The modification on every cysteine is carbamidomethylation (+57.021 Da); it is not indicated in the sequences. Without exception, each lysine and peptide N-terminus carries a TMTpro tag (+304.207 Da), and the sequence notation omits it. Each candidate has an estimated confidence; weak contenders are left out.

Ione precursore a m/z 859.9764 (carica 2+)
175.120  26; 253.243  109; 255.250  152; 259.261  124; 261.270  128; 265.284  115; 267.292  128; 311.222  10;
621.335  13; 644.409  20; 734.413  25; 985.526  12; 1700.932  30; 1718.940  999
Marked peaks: {"175.120": "y1 +R", "644.409": "y6", "985.526": "y9 +PED", "621.335": "b3 +QGM", "734.413": "b4 +L", "1718.940": "p"}
Suggested sequence: QGMLPEDLSGVIR [0.90]
Molecular formula: C68[13C]7H128N18[15N]2O23S; Intensity explained: 58%; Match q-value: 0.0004; Termini: one end was not made by the enzyme; Residues the ladder does not order: Q1-M3, P5-D7, L8-I12

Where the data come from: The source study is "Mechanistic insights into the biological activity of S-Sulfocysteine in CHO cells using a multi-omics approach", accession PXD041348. The material is from Cricetulus griseus. Experimental condition: run type: fraction series; strain: CHO-K1 GS; material: cells; extract: tryptic peptides, high pH reversed-phase fraction; fraction: fraction 3. enzyme=trypsin. The spectra were recorded on timsTOF Pro.